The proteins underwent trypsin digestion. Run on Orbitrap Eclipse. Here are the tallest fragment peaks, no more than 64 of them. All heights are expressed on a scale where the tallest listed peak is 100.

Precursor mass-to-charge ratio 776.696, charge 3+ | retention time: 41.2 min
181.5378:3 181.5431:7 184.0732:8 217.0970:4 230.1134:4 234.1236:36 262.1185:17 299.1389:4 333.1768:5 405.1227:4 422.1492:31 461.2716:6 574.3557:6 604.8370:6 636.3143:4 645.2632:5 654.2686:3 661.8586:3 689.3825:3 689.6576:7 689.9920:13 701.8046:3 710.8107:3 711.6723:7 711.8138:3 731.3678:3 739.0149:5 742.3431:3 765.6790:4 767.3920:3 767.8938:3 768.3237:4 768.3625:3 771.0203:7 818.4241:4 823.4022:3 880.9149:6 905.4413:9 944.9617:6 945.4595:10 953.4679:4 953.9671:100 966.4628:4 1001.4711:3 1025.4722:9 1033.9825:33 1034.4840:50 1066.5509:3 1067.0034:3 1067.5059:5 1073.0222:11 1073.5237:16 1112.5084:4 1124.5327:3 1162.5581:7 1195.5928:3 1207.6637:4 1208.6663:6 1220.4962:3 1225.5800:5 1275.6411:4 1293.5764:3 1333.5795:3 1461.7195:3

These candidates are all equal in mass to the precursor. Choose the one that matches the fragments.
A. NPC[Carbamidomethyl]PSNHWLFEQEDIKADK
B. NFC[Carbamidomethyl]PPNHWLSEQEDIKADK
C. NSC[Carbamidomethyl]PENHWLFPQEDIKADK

NFC[Carbamidomethyl]PPNHWLSEQEDIKADK, candidate B. Match counts for b and y ions: 6 for A, 13 for B and 6 for C.

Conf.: 99%
Peak labels: 234.1236: a2 | 262.1185: b2 | 333.1768: y3 | 405.1227: b3-NH3 | 422.1492: b3 | 461.2716: y4 | 574.3557: y5 | 636.3143: y16³⁺ | 689.3825: y6 | 689.6576: y17³⁺ | 689.9920: y17³⁺ M+1 | 731.3678: y12²⁺ | 771.0203: precursor-NH3³⁺ | 818.4241: y7 | 905.4413: y15²⁺ | 944.9617: y16-H2O²⁺ | 945.4595: y16-NH3²⁺ | 953.9671: y16²⁺ | 1162.5581: y10 | 1275.6411: y11 | 1461.7195: y12